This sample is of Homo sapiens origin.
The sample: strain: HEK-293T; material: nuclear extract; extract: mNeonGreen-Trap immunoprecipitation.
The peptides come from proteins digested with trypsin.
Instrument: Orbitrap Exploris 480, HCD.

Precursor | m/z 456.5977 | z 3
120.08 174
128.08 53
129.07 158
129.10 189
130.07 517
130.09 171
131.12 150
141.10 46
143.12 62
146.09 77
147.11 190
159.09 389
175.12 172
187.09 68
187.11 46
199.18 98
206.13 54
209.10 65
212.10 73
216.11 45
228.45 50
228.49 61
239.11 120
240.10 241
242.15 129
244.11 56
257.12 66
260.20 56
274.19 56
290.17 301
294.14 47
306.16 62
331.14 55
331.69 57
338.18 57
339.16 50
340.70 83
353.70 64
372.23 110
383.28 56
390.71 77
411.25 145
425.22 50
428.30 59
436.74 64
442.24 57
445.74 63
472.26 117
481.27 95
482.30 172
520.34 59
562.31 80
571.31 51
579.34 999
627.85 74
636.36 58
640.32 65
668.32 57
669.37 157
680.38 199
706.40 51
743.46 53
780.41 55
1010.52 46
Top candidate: ILRHEGPSAFLK
Confidence: confident
Calculated mass: 1366.7721 Da; Error: -0.6 ppm; Bonds covered: 9 of 11; Taxon: Homo sapiens; Observed mass: 1366.771 Da; Order not fixed by the main ion series: E5-G6, P7-S8
Marked peaks:
  120.08 imm(F)
  129.10 y1-H2O
  130.09 y1-NH3
  147.11 y1
  199.18 a2
  260.20 y2
  331.69 y6 2+
  353.70 b6 2+
  383.28 b3
  436.74 b8-H2O 2+
  445.74 b8 2+
  472.26 b9-H2O 2+
  481.27 b9 2+
  520.34 b4
  562.31 y10-H2O 2+
  571.31 y10 2+
  627.85 y11 2+
  706.40 b6
Apparently also in the isolation window: QQVSGWTPAHVR (3+, m/z 455.91): y1 175.12, b2 257.12, y2 274.19, y3 411.25, y5 579.34, y6 680.38, y9 1010.52